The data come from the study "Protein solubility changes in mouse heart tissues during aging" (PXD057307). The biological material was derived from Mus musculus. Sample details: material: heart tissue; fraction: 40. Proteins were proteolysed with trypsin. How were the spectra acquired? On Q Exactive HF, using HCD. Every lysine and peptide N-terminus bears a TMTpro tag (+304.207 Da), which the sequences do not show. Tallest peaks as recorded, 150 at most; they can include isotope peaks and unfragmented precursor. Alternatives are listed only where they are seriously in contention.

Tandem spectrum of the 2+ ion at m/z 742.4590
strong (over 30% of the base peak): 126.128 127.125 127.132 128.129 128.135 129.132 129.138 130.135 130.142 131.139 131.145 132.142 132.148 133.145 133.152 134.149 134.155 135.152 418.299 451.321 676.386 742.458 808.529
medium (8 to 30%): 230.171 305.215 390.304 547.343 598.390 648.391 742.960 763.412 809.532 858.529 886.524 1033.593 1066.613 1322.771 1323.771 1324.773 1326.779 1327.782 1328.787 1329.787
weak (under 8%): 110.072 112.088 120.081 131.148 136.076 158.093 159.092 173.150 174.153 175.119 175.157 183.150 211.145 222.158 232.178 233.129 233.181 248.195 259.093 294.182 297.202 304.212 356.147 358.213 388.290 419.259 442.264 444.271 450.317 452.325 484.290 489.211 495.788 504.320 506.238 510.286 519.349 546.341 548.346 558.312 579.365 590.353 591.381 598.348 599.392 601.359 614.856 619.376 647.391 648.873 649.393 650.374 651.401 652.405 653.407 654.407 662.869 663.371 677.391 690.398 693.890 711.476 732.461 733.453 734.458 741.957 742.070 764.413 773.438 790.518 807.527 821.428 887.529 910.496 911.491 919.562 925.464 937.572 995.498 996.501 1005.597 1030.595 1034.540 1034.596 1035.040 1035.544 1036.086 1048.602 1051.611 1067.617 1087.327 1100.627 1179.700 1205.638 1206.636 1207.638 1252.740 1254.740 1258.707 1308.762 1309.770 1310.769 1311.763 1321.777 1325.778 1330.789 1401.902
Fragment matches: 451.321 (y1 +K); 598.390 (y2 +F); 711.476 (y3 +L); 808.529 (y4 +P); 937.572 (y5 +E); 1066.613 (y6 +E); 418.299 (b1 +I); 547.343 (b2 +E); 676.386 (b3 +E); 773.438 (b4 +P); 886.524 (b5 +L); 1033.593 (b6 +F); 790.518 (y4-H2O); 919.562 (y5-H2O); 1048.602 (y6-H2O); 390.304 (a1); 519.349 (a2); 648.391 (a3); 858.529 (a5); 1005.597 (a6); 733.453 (precursor-H2O²⁺); 742.458 (precursor²⁺); 183.150 (PL-CO internal); 211.145 (PL internal); 259.093 (EE internal); 356.147 (EEP internal); 358.213 (PLF internal); 120.081 (immonium F); 305.215 (tag ion); 126.128 (reporter); 127.125 (reporter); 127.132 (reporter); 128.129 (reporter); 128.135 (reporter); 129.132 (reporter); 129.138 (reporter); 130.135 (reporter); 130.142 (reporter); 131.139 (reporter); 131.145 (reporter); 131.148 (reporter); 132.142 (reporter); 132.148 (reporter); 133.145 (reporter); 133.152 (reporter); 134.149 (reporter); 134.155 (reporter); 135.152 (reporter); 452.325 (y1 M+1); 548.346 (b2 M+1); 599.392 (y2 M+1); 649.393 (a3 M+1); 677.391 (b3 M+1); 742.960 (precursor²⁺ M+1); 809.532 (y4 M+1); 887.529 (b5 M+1); 1034.596 (b6 M+1); 1067.617 (y6 M+1)
Proposed peptide: IEEPLFK (99%)
Mods: only the fixed ones; Intensity explained: 83%; Bond coverage: 6 of 6; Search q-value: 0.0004; Taxon: Mus musculus; Order not shown by the fragments: none